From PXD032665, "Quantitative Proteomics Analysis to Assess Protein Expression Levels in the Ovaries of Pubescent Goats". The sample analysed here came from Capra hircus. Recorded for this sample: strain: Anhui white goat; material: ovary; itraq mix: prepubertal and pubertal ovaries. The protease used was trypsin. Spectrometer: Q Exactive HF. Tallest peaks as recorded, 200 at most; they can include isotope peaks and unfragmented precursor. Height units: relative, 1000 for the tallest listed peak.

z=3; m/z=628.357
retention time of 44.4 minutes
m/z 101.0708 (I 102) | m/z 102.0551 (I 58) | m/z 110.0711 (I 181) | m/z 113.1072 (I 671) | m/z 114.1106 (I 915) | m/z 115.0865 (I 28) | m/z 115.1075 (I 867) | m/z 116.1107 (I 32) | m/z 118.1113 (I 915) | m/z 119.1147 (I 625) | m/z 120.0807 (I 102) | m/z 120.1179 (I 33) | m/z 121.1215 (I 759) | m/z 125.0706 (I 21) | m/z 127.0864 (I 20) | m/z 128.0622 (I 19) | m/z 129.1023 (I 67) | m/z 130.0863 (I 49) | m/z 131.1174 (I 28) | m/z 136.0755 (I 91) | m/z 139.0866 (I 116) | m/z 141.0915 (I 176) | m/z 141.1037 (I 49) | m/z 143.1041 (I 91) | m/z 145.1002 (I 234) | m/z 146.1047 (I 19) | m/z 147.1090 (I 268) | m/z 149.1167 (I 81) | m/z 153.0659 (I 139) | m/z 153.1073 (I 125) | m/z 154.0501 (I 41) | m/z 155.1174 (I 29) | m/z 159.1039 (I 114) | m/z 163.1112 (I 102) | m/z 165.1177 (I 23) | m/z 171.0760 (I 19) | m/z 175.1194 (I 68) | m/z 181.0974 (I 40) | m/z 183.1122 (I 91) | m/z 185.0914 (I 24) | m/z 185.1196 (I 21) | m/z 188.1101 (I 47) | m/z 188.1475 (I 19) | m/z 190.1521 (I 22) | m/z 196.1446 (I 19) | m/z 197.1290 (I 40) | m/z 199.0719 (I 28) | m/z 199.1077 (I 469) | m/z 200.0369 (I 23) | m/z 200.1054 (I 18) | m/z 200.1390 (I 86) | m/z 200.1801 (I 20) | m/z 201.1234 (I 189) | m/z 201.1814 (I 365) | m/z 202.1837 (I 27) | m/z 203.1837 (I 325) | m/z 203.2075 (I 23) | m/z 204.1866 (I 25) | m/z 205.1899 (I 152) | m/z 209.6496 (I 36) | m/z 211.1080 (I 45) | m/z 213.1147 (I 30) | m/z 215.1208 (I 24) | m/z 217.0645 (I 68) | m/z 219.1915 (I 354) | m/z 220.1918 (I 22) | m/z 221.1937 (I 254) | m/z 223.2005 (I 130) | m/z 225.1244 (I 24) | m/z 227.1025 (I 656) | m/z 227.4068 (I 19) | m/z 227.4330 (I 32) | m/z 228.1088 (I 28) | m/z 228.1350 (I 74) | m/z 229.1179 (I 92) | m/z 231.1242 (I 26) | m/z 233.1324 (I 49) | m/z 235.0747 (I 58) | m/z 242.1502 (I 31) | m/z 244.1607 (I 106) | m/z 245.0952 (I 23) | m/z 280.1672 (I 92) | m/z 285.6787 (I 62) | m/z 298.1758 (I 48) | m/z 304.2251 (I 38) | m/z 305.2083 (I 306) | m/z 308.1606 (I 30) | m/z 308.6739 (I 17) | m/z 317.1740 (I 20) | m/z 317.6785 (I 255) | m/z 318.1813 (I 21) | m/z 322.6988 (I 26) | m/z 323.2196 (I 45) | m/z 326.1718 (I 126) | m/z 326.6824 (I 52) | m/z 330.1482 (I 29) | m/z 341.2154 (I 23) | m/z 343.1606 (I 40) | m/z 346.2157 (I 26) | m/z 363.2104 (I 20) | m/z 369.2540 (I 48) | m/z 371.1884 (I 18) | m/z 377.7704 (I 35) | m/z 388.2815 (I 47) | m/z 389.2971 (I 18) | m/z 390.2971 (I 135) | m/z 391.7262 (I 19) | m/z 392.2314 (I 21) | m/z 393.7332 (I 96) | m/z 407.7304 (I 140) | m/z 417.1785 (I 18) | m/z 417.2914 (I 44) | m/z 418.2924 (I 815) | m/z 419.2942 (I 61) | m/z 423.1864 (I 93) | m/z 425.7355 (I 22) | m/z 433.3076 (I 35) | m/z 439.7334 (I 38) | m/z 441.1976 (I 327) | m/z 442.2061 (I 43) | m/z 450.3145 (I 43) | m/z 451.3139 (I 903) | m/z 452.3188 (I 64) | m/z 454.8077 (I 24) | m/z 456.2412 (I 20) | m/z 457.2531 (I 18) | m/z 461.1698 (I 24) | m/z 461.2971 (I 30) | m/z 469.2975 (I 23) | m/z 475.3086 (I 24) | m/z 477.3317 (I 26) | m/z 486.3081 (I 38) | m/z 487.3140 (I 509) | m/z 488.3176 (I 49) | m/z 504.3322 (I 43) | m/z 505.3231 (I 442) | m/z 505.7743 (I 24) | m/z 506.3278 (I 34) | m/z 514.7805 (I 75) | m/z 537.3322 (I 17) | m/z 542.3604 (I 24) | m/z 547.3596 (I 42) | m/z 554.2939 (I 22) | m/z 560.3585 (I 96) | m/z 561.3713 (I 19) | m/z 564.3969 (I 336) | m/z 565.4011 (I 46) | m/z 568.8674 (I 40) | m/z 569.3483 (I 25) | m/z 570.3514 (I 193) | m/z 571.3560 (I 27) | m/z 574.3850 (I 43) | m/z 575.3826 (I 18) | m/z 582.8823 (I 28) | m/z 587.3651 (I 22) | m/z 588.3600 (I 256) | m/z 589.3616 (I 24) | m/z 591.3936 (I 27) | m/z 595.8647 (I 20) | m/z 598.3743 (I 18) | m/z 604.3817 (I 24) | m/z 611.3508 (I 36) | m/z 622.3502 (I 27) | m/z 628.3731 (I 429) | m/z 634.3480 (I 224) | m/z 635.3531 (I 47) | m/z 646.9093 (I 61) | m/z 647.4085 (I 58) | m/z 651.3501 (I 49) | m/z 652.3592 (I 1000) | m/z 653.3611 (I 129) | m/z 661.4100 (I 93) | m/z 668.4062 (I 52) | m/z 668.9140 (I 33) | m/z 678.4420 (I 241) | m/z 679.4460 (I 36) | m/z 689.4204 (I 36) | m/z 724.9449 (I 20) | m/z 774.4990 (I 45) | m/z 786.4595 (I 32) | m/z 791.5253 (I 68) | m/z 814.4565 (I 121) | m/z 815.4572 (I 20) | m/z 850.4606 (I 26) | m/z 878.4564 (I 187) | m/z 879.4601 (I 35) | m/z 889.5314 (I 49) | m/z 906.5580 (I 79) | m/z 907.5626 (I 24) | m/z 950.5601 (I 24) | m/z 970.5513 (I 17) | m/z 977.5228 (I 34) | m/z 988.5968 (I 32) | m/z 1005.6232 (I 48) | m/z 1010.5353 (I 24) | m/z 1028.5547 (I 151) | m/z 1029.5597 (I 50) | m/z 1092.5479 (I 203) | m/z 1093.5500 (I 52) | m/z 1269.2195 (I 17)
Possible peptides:
1) [+304.2054]-ISM[+15.9949]PEVDLNLK[+304.2054] (0.90)
Modifications: an iTRAQ 8-plex tag on the N-terminus, oxidation on M3 and an iTRAQ 8-plex tag on K11 | Elemental formula: C69[13C]14H143N19[15N]2O25S | Monoisotopic mass: 1882.0695 Da | Intensity explained: 55% | Cleavages seen: 9 of 10 | Organism: Capra hircus | Neutral mass: 1882.049 Da | Order not fixed by the main ion series: P4-E5
What each peak is: 102.0551 = imm(E); 113.1072 = reporter ion; 114.1106 = reporter ion; 115.1075 = reporter ion; 116.1107 = reporter ion; 118.1113 = reporter ion; 119.1147 = reporter ion; 120.1179 = reporter ion; 121.1215 = reporter ion; 305.2083 = tag ion; 308.1606 = internal PEV-H2O; 326.1718 = internal PEV; 341.2154 = internal LNL; 343.1606 = internal DLN; 390.2971 = a1; 418.2924 = b1; 419.2942 = b1 13C; 433.3076 = y1-H2O; 441.1976 = internal PEVD; 451.3139 = y1; 452.3188 = y1 13C; 456.2412 = internal DLNL; 461.1698 = internal SM[+15.9949]PE; 477.3317 = a2; 487.3140 = b2-H2O; 488.3176 = b2-H2O 13C; 505.3231 = b2; 506.3278 = b2 13C; 564.3969 = y2; 565.4011 = y2 13C; 588.3600 = b3-CH4SO; 589.3616 = b3-CH4SO 13C; 622.3502 = parent-H2O^3; 634.3480 = b3-H2O; 635.3531 = b3-H2O 13C; 652.3592 = b3; 653.3611 = b3 13C; 661.4100 = y3-NH3; 678.4420 = y3; 679.4460 = y3 13C; 774.4990 = y4-NH3; 791.5253 = y4; 814.4565 = b5-CH4SO; 815.4572 = b5-CH4SO 13C; 850.4606 = a5; 878.4564 = b5; 879.4601 = b5 13C; 889.5314 = y5-NH3; 906.5580 = y5; 907.5626 = y5 13C; 977.5228 = b6; 988.5968 = y6-NH3; 1005.6232 = y6; 1028.5547 = b7-CH4SO; 1029.5597 = b7-CH4SO 13C; 1092.5479 = b7; 1093.5500 = b7 13C